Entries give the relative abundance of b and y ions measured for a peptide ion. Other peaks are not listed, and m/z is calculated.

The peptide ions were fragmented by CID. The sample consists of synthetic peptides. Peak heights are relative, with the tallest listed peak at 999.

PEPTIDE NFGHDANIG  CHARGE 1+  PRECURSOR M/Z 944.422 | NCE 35
869.39  999 [b8]
756.31  250 [b7]
642.26  150 [b6]
571.23  100 [b5]
683.31  100 [y7]
830.38  70 [y8]
626.29  60 [y6]
456.20  40 [b4]

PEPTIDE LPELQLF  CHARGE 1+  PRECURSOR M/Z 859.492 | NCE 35
694.41  999 [b6]
581.33  679 [b5]
340.19  270 [b3]
453.27  120 [b4]
649.36  110 [y5]
746.41  110 [y6]
407.23  30 [y3]
520.31  30 [y4]
279.17  10 [y2]

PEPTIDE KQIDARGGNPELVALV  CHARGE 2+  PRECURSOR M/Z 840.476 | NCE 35
781.94  999 [b15(2+)]
725.39  559 [b14(2+)]
689.88  420 [b13(2+)]
640.34  110 [b12(2+)]
1195.68  100 [y12]
940.50  70 [b9]
485.27  60 [b4]
740.46  40 [y7]
583.80  20 [b11(2+)]
712.41  20 [b6]
769.43  20 [b7]
776.43  20 [y15(2+)]
826.45  20 [b8]
1166.59  20 [b11]
1279.68  20 [b12]
1378.74  20 [b13]
1423.79  20 [y14]
556.31  10 [b5]

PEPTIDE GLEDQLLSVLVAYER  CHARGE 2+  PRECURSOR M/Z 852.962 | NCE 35
936.51  999 [y8]
538.26  924 [y4]
1162.68  649 [y10]
750.41  599 [y6]
1049.60  599 [y9]
637.33  425 [y5]
769.41  425 [b7]
467.22  325 [y3]
767.91  325 [y13(2+)]
1167.66  325 [b11]
824.45  275 [y14(2+)]
656.33  250 [b6]
955.51  250 [b9]
1068.59  200 [b10]
1405.77  200 [y12]
1238.70  175 [b12]
525.30  125 [y9(2+)]
543.24  125 [b5]
581.85  125 [y10(2+)]
703.39  125 [y12(2+)]
1290.74  125 [y11]
304.16  100 [y2]
1530.81  100 [b14]
415.18  75 [b4]
645.87  75 [y11(2+)]
1401.76  75 [b13]
468.76  50 [y8(2+)]
300.16  25 [b3]
849.48  25 [y7]

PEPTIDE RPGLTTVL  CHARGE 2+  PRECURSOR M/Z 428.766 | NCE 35
725.43  999 [b7]
363.22  980 [b7(2+)]
626.36  230 [b6]
132.10  211 [y1]
332.22  154 [y3]
231.17  115 [y2]
254.16  96 [b2]
263.16  96 [b5(2+)]
525.31  58 [b5]
603.37  38 [y6]
313.68  19 [b6(2+)]
424.27  19 [b4]

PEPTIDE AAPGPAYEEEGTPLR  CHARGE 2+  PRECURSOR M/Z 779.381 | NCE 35
708.34  999 [y13(2+)]
631.31  30 [y11(2+)]
385.26  20 [y3]
930.45  20 [y8]
543.32  10 [y5]
743.86  10 [y14(2+)]
1093.52  10 [y9]
1173.51  10 [b12]
1261.61  10 [y11]

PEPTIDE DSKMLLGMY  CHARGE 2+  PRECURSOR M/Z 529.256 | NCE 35
876.43  999 [b8]
483.23  839 [y4]
688.37  809 [b6]
575.29  739 [b5]
182.08  579 [y1]
438.72  480 [b8(2+)]
370.14  440 [y3]
313.12  160 [y2]
745.39  130 [b7]
727.35  110 [y6]
855.45  110 [y7]
331.16  80 [b3]
462.20  70 [b4]
471.74  50 [y8(2+)]
596.31  50 [y5]
203.07  40 [b2]
344.69  40 [b6(2+)]
373.20  30 [b7(2+)]
428.23  30 [y7(2+)]

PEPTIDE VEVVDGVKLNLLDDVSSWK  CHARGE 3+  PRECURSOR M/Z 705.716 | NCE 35
944.01  999 [y17(2+)]
894.48  679 [y16(2+)]
844.95  549 [y15(2+)]
836.38  260 [y7]
787.43  180 [y14(2+)]
697.90  170 [b13(2+)]
229.12  130 [b2]
606.32  130 [y5]
758.92  120 [y13(2+)]
949.46  110 [y8]
328.19  90 [b3]
583.84  80 [b11(2+)]
755.41  80 [b14(2+)]
640.38  70 [b12(2+)]
427.26  60 [b4]
507.26  60 [y4]
542.28  60 [b5]
599.30  60 [b6]
721.35  60 [y6]
848.46  60 [b16(2+)]
1008.54  60 [y18(2+)]
985.02  50 [b18(2+)]
420.22  30 [y3]
527.30  30 [b10(2+)]
588.80  30 [y10(2+)]
645.34  30 [y11(2+)]
698.37  30 [b7]
804.95  30 [b15(2+)]
939.55  30 [b9]
1166.68  30 [b11]
470.28  20 [b9(2+)]
475.23  20 [y8(2+)]
826.47  20 [b8]
1053.59  20 [b10]
1062.55  20 [y9]
333.19  10 [y2]
418.69  10 [y7(2+)]
531.78  10 [y9(2+)]
709.39  10 [y12(2+)]
891.98  10 [b17(2+)]
1176.59  10 [y10]
1279.76  10 [b12]

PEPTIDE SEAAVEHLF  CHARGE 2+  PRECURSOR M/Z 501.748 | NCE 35
786.41  999 [y7]
545.27  529 [y4]
644.34  519 [y5]
217.08  420 [b2]
715.38  420 [y6]
288.12  310 [b3]
458.22  280 [b5]
837.41  250 [b8]
359.16  220 [b4]
416.23  130 [y3]
724.33  90 [b7]
393.71  80 [y7(2+)]
166.09  50 [y1]
419.21  50 [b8(2+)]
587.27  50 [b6]
279.17  40 [y2]
362.67  20 [b7(2+)]

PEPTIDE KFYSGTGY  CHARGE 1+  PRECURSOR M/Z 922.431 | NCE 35
741.36  999 [b7]
684.34  709 [b6]
647.27  509 [y6]
794.34  380 [y7]
583.29  320 [b5]
439.23  280 [b3]
526.27  240 [b4]
484.20  170 [y5]
397.17  60 [y4]
340.15  40 [y3]
276.17  30 [b2]

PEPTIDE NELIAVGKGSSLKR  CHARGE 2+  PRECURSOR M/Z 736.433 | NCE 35
832.50  999 [y8]
1002.61  739 [y10]
647.38  450 [y6]
931.57  420 [y9]
614.89  380 [y12(2+)]
357.18  360 [b3]
1115.69  220 [y11]
558.35  150 [y11(2+)]
775.48  150 [y7]
541.30  130 [b5]
1297.75  130 [b13]
501.81  100 [y10(2+)]
244.09  90 [b2]
470.26  90 [b4]
679.41  80 [y13(2+)]
590.36  70 [y5]
640.37  70 [b6]
503.33  40 [y4]
969.54  40 [b10]
1228.77  40 [y12]
466.29  30 [y9(2+)]
697.39  30 [b7]
882.50  30 [b9]
303.21  20 [y2]
416.75  20 [y8(2+)]
485.27  20 [b10(2+)]
825.48  20 [b8]
1169.65  20 [b12]
416.30  10 [y3]

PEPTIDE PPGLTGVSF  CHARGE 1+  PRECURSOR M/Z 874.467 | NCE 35
622.36  999 [b7]
777.41  684 [y8]
709.39  565 [b8]
365.22  293 [b4]
466.27  206 [b5]
523.29  152 [b6]
680.36  65 [y7]
510.26  54 [y5]
623.34  43 [y6]
252.13  22 [b3]
409.21  22 [y4]
253.12  11 [y2]

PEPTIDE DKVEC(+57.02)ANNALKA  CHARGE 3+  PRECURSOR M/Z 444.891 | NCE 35
409.18  999 [b7(2+)]
622.31  943 [b11(2+)]
558.26  536 [b10(2+)]
331.23  500 [y3]
501.72  500 [b9(2+)]
431.22  481 [y8(2+)]
545.27  481 [y10(2+)]
516.31  444 [y5]
201.64  425 [y4(2+)]
402.27  407 [y4]
630.36  352 [y6]
218.15  333 [y2]
316.64  315 [b5(2+)]
352.16  222 [b6(2+)]
466.20  222 [b8(2+)]
244.13  185 [b2]
343.20  185 [b3]
472.24  185 [b4]
632.27  185 [b5]
495.74  148 [y9(2+)]
703.31  148 [b6]
351.20  129 [y7(2+)]
609.32  111 [y11(2+)]
701.39  55 [y7]
817.35  55 [b7]
1115.52  55 [b10]
166.12  37 [y3(2+)]
258.66  37 [y5(2+)]
172.10  18 [b3(2+)]